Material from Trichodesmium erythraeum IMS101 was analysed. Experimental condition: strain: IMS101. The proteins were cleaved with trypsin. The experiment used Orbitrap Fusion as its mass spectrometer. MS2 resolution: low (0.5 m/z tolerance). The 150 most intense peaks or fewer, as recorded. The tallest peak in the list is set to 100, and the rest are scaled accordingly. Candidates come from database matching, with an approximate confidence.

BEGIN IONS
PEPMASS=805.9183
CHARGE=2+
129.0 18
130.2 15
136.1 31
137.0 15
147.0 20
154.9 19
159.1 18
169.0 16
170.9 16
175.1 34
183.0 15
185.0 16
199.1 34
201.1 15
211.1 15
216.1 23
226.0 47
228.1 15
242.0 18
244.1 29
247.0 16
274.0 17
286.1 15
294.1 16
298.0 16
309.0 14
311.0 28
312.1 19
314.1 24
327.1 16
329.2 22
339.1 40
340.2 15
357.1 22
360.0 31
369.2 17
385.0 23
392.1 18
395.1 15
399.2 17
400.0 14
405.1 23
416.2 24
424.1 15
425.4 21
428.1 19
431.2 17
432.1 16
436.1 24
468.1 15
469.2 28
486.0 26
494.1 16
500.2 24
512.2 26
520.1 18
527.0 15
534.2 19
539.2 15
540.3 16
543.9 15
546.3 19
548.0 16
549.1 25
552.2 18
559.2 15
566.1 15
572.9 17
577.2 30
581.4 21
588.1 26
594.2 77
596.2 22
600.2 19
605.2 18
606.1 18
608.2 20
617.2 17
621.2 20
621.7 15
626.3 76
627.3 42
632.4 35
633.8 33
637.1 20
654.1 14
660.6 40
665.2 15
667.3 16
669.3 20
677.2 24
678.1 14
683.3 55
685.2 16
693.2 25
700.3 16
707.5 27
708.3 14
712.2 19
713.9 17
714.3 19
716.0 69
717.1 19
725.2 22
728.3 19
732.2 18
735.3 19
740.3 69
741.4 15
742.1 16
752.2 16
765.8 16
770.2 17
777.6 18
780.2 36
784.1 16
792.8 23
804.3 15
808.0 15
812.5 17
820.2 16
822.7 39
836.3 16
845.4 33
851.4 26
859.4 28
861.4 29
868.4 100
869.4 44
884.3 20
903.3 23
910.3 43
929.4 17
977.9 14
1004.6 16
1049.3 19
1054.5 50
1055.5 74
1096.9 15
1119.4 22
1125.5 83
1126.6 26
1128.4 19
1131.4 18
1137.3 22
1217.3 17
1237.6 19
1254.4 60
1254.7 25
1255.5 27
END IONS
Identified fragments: 868.4 is y7, 1125.5 is y9, 626.3 is y5, 740.3 is y6, 1254.4 is y10, 1054.5 is y8, 226.0 is b2-H2O, 869.4 is y7 isotope, 627.3 is y5 isotope, 339.1 is b3-H2O, 175.1 is y1, 244.1 is b2, 469.2 is b4-NH3, 1126.6 is y9 isotope, 512.2 is y4-NH3, 486.0 is b4, 416.2 is y3, 725.2 is b6-H2O, 357.1 is b3, 329.2 is a3, 399.2 is y3-NH3, 539.2 is b5-H2O, 468.1 is b4-H2O, 741.4 is y6 isotope
Likeliest peptide: ENIEAWQNPILQR
Certainty: almost certain, 99%
PTMs: none; Formula: C71H111N21O22; Theoretical neutral mass: 1609.8213 Da; Backbone bonds with an ion: 9 of 12; Precursor neutral mass: 1609.822 Da; Order not shown by the fragments: E1-N2, P9-I10, L11-Q12